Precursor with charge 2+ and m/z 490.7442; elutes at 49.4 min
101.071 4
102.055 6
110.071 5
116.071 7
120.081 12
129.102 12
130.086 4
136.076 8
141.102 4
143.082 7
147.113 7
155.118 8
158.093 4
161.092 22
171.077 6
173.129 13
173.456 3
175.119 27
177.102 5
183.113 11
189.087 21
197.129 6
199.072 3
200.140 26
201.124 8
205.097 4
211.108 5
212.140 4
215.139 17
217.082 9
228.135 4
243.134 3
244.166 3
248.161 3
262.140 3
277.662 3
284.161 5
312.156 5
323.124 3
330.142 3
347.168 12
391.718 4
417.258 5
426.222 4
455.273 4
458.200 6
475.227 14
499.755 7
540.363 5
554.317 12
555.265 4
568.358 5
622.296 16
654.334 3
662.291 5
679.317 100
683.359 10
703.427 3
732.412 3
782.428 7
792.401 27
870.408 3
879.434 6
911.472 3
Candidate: TSIGFQGDR [almost certain, 99%]
Calculated monoisotopic mass: 979.4723 Da; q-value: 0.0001; Source protein: META domain protein (HMPREF0397_1592, D5REF7); Position in protein: 64-72; Precursor neutral mass: 979.474 Da; Stretches of unproven order: G7-D8
Fragment annotation: 101.071 (Imm-Q) | 120.081 (Imm-F) | 158.093 (y1-NH3) | 161.092 (a2) | 171.077 (b2-H2O) | 173.129 (internal SI-CO) | 175.119 (y1) | 177.102 (internal GF-CO) | 183.113 (internal SI-H2O) | 189.087 (b2) | 201.124 (internal SI) | 205.097 (internal GF) | 284.161 (b3-H2O) | 330.142 (y3-NH3) | 347.168 (y3) | 458.200 (y4-NH3) | 475.227 (y4) | 622.296 (y5) | 662.291 (y6-NH3) | 679.317 (y6) | 792.401 (y7) | 879.434 (y8)
Further peaks fit a co-eluting peptide: NLEISEVEHNRK (3+, m/z 489.92): 147.113 (y1) | 228.135 (b2) | 417.258 (y3) | 554.317 (y4) | 683.359 (y5) | 782.428 (y6) | 911.472 (y7)

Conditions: The material is from Fusobacterium nucleatum subsp. nucleatum ATCC 23726. Sample details: strain: ATCC 23726; material: cells; genome: NZ_CP028109.1. Protein cleavage by trypsin. Instrument: Orbitrap Fusion, HCD.